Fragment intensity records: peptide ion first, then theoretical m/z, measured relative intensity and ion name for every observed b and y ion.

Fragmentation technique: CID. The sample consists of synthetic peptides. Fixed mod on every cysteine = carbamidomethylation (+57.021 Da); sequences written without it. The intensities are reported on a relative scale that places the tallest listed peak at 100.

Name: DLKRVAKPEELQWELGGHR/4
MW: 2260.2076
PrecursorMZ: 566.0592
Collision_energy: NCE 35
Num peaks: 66
175.119 7 y1
179.110 1 b3^2+
185.103 3 y3^2+
204.799 1 b5^3+
213.614 5 y4^2+
223.454 1 y6^3+
228.478 2 b6^3+
229.118 4 b2
257.161 1 b4^2+
270.156 15 y5^2+
271.176 3 b7^3+
285.480 2 y7^3+
303.527 3 b8^3+
312.178 4 y2
328.167 3 y8^3+
334.677 3 y6^2+
342.214 2 b6^2+
346.542 2 b9^3+
357.213 6 b3
365.861 2 y9^3+
369.199 15 y3
389.556 2 b10^3+
406.261 16 b7^2+
426.221 100 y4
427.250 33 b11^3+
427.717 33 y7^2+
454.787 6 b8^2+
469.937 15 b12^3+
484.241 14 y12^3+
491.746 7 y8^2+
513.314 14 b4
519.309 14 b9^2+
531.963 27 b13^3+
539.305 100 y5
548.288 27 y9^2+
574.977 23 b14^3+
612.672 21 b15^3+
612.810 21 y10^2+
635.674 22 y16^3+
640.372 50 b11^2+
650.686 18 b17^3+
668.347 33 y6
677.331 10 y11^2+
678.373 45 y17^3+
683.420 18 b6
696.373 24 b18^3+
704.401 92 b12^2+
716.068 5 y18^3+
725.857 17 y12^2+
789.905 5 y13^2+
797.441 68 b13^2+
811.515 9 b7
825.423 5 y14^2+
854.427 18 y7
861.962 97 b14^2+
908.568 1 b8
918.504 5 b15^2+
947.015 2 b16^2+
975.526 3 b17^2+
982.485 2 y8
1037.610 1 b9
1095.569 1 y9
1166.653 1 b10
1224.612 1 y10
1279.737 1 b11
1353.655 1 y11

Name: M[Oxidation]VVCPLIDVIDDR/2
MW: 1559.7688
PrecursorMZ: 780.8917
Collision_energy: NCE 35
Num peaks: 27
247.111 9 b2
290.146 6 y2
346.180 30 b3
405.173 7 y3
423.222 1 y7^2+
506.210 17 b4
518.257 10 y4
528.290 3 y9^2+
603.263 1 b5
608.306 16 y10^2+
617.325 9 y5
657.840 8 y11^2+
707.374 1 y12^2+
716.347 8 b6
732.352 37 y6
829.431 22 b7
845.436 12 y7
944.458 5 b8
958.520 4 y8
1043.526 8 b9
1055.573 100 y9
1156.610 7 b10
1215.604 76 y10
1271.637 6 b11
1314.672 38 y11
1386.664 2 b12
1413.741 1 y12

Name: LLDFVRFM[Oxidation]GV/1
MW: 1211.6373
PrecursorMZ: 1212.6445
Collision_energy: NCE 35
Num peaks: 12
342.202 1 b3
469.212 1 y4
489.271 2 b4
588.339 2 b5
625.313 1 y5
724.381 1 y6
744.440 21 b6
871.449 100 y7
891.509 5 b7
986.476 8 y8
1038.544 2 b8
1095.566 7 b9

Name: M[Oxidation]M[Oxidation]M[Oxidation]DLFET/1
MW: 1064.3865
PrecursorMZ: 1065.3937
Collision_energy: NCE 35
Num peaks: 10
396.177 1 y3
442.113 4 b3
509.261 1 y4
557.140 10 b4
624.288 3 y5
670.224 38 b5
771.323 8 y6
817.293 58 b6
918.358 7 y7
946.336 100 b7

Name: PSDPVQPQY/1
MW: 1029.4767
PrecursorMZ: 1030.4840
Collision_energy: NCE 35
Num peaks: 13
300.119 1 b3
310.140 2 y2
397.172 2 b4
407.193 15 y3
496.240 3 b5
535.251 6 y4
624.299 100 b6
634.320 1 y5
721.352 2 b7
731.372 27 y6
846.399 6 y7
849.410 17 b8
933.431 1 y8

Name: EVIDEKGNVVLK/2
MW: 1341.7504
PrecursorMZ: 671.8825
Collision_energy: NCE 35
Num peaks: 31
229.118 14 b2
260.197 17 y2
315.203 1 y6^2+
342.202 3 b3
359.265 10 y3
379.250 2 y7^2+
386.198 1 b7^2+
443.219 1 b8^2+
443.771 30 y8^2+
457.229 9 b4
458.334 6 y4
492.753 5 b9^2+
501.285 25 y9^2+
542.288 2 b10^2+
557.827 100 y10^2+
572.377 4 y5
586.272 8 b5
598.830 1 b11^2+
607.361 24 y11^2+
629.398 61 y6
714.367 3 b6
757.493 35 y7
771.388 3 b7
885.431 3 b8
886.536 39 y8
984.500 13 b9
1001.563 44 y9
1083.568 14 b10
1114.647 17 y10
1196.652 15 b11
1213.715 1 y11

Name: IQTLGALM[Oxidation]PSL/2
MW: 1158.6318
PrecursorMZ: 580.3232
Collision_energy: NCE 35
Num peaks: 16
219.134 4 y2
242.150 3 b2
316.187 100 y3
343.198 6 b3
456.282 10 b4
463.222 62 y4
513.303 6 b5
584.340 1 b6
647.343 6 y6
697.424 56 b7
704.365 17 y7
817.449 7 y8
844.460 78 b8
918.496 3 y9
941.512 3 b9
1028.544 2 b10

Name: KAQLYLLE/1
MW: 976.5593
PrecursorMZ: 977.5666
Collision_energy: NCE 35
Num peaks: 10
328.198 2 b3
374.229 1 y3
441.282 7 b4
537.292 1 y4
604.345 20 b5
650.376 1 y5
717.429 54 b6
778.435 2 y6
830.513 100 b7
849.472 1 y7